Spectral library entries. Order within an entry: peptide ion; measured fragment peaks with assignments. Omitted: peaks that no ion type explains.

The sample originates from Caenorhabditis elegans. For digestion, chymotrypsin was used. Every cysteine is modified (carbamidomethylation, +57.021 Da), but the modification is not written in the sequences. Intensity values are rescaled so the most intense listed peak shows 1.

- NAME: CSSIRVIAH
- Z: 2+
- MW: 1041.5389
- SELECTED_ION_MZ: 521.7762
mass/charge Abund annotation
156.077 1.00 y1+
859.484 0.54 a8+
887.477 0.53 b8+
110.071 0.35 imm(H)
788.446 0.32 a7+
227.114 0.31 y2+
816.443 0.27 b7+
703.355 0.26 b6+
604.288 0.22 b5+
795.484 0.20 y7+
882.516 0.16 y8+
675.361 0.16 a6+
133.043 0.10 a1+
220.075 0.10 a2+
209.104 0.09 y2-H2O+
248.070 0.06 b2+
317.092 0.06 b3-H2O+
686.327 0.05 b6-NH3+
595.369 0.05 y5+
340.199 0.05 y3+
587.262 0.04 b5-NH3+
870.453 0.04 b8-NH3+
708.453 0.04 y6+
335.103 0.04 b3+
799.415 0.02 b7-NH3+
Est. probability: 99%